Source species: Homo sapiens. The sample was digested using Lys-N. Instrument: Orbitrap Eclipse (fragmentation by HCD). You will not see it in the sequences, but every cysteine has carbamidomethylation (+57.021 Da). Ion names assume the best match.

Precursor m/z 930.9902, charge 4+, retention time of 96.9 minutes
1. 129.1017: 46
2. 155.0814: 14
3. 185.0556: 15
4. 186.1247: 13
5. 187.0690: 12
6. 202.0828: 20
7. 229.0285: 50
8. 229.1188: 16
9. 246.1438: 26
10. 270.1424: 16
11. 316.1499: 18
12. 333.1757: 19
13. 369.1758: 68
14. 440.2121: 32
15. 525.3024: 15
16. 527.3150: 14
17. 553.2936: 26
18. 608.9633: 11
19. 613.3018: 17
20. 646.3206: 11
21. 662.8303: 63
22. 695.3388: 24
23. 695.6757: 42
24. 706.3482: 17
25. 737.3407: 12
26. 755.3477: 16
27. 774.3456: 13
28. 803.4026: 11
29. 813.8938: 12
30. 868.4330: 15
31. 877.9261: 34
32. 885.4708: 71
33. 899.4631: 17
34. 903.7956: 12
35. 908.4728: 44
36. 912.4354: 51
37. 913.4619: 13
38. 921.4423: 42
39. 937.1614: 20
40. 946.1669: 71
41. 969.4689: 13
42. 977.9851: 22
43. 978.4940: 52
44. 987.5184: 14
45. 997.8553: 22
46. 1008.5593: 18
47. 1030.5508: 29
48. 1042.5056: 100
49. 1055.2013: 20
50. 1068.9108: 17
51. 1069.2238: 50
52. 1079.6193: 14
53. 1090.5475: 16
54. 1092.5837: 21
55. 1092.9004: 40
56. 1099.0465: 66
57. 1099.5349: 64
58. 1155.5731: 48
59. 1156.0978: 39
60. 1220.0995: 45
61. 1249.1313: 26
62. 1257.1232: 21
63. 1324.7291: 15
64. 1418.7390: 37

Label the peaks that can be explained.
y2 +NI at 246.1438, y3 +S at 333.1757, y9 at 885.4708, b6 at 774.3456, b10^2 at 613.3018, b11^2 +V at 662.8303, b12^2 +S at 706.3482, b15^2 +TGG at 813.8938, b17^2 +GA at 877.9261, b18^2 +S at 921.4423, b19^2 +L at 977.9851, b20^2 +E at 1042.5056, b20^3 at 695.3388, b21^2 +L at 1099.0465, b22^2 +L at 1155.5731, b23^2 +E at 1220.0995, b26^3 +GKV at 908.4728, b27^2 +L at 1418.7390, b27^3 at 946.1669, b30^3 +PGV at 1030.5508, b32^3 +DA at 1092.5837, y2-NH3 at 229.1188, y3-NH3 at 316.1499, y9-NH3 at 868.4330, y11-H2O at 1079.6193, b18-H2O^2 at 912.4354, b19-NH3^2 at 969.4689, b21-NH3^2 at 1090.5475, int(PG) at 155.0814, int(GK) at 186.1247, int(SN) at 202.0828, int(PGVD) at 369.1758, int(PGVDA) at 440.2121, int(PGVDAL) at 553.2936, b20^3 13C at 695.6757, b19^2 13C at 978.4940

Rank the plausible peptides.
KWNTEDKVSHVSTGGGASLELLEGKVLPGVDALSNI
Confidence: confident

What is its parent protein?
Phosphoglycerate kinase 1 (PGK1, P00558), residues 382 to 417.

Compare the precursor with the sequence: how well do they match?
The expected m/z is 930.9915, making the error -1.4 ppm.